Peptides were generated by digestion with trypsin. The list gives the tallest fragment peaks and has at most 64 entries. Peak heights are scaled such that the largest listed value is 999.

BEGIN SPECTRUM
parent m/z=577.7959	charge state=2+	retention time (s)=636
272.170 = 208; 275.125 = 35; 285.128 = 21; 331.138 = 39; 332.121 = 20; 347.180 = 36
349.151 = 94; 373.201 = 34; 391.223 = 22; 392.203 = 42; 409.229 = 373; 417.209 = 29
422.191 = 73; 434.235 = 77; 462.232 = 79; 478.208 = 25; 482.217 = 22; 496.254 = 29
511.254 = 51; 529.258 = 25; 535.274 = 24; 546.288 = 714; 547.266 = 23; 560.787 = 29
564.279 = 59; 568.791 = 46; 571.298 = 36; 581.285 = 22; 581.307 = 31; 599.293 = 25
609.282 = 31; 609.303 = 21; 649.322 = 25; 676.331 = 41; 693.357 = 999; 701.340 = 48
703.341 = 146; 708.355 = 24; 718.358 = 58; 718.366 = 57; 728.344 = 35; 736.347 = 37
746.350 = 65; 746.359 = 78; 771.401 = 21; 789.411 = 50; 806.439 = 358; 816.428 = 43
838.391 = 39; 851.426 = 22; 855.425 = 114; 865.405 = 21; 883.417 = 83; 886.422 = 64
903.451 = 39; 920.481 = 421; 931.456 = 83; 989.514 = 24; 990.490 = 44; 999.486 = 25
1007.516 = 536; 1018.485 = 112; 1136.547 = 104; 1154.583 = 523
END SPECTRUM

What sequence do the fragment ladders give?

A neutral mass of 1153.577 Da follows from the precursor at m/z 577.7959 with charge 2+.

Reading the y ions from the C-terminus, with water plus a proton (19.018) as the start:
y2 272.170: +253.152 = a gap that fits P + R (order open)
y3 409.229: +137.059 = H
y4 546.288: +137.059 = H
y5 693.357: +147.069 = F
y6 806.439: +113.082 = L/I
y7 920.481: +114.042 = N
y8 1007.516: +87.035 = S
Subtracting the last y ion from MH+: 147.07 = F

b ladder from the N-terminus, baseline proton = 1.007:
b(n) 349.151: +348.144 = a gap, not read here
b(n) 462.232: +113.081 = L/I
b(n) 609.303: +147.071 = F
b(n) 746.359: +137.056 = H
b(n) 883.417: +137.058 = H
Last b -> MH+ - H2O (whole peptide): 253.16 = a gap that fits P + R (order open)

That gives FSNLFHH[gap 253.152]; these steps do not settle the rest. Each L may be isoleucine.

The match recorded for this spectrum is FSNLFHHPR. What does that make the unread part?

PR accounts for the 253.152 gap (calc. 253.154).
Total: 1153.578 Da calculated, 1153.577 Da from the precursor.

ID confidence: 0.99
Assigned peaks: 272.170 (y2), 275.125 (int(HH)), 331.138 (b3-H2O), 332.121 (b3-NH3), 347.180 (y5^2+), 349.151 (b3), 392.203 (y3-NH3), 409.229 (y3), 422.191 (int(FHH)), 434.235 (a4), 462.232 (b4), 529.258 (y4-NH3), 535.274 (int(LFHH)), 546.288 (y4), 568.791 (parent-H2O^2+), 581.307 (a5), 609.303 (b5), 676.331 (y5-NH3), 693.357 (y5), 718.366 (a6), 728.344 (b6-H2O), 746.359 (b6), 789.411 (y6-NH3), 806.439 (y6), 855.425 (a7), 865.405 (b7-H2O), 883.417 (b7), 903.451 (y7-NH3), 920.481 (y7), 989.514 (y8-H2O), 990.490 (y8-NH3), 1007.516 (y8), 1154.583 (parent)